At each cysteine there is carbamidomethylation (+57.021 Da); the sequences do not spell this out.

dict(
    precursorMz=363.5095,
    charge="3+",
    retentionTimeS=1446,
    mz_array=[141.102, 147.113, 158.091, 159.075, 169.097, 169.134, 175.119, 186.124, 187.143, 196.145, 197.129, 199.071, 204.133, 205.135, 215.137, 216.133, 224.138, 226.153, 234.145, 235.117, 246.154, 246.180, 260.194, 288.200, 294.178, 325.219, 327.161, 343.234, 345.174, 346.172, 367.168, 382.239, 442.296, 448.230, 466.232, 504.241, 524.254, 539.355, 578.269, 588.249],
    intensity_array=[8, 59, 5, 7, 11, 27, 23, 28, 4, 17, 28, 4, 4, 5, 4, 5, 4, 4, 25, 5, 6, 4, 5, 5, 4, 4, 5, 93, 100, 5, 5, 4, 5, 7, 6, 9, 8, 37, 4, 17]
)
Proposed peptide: SALTQHM[+15.9949]ER
How sure: 0.90
Could also be: none in contention
Monoisotopic mass: 1087.5080 Da; Precursor error: -1.3 ppm; Bonds covered: 3 of 8; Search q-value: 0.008; Protein's organism: Rattus norvegicus; Observed mass: 1087.507 Da; Stretches of unproven order: S1-A2, L3-Q5, H6-E8
Interpreted peaks: 175.119 (y1) | 588.249 (y4) | 159.075 (b2) | 158.091 (y1-NH3) | 524.254 (y4-CH4SO)

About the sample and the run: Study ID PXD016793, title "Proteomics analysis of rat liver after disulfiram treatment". Species of origin: Rattus norvegicus. Protease used: trypsin. Which instrument and fragmentation? Q Exactive and HCD.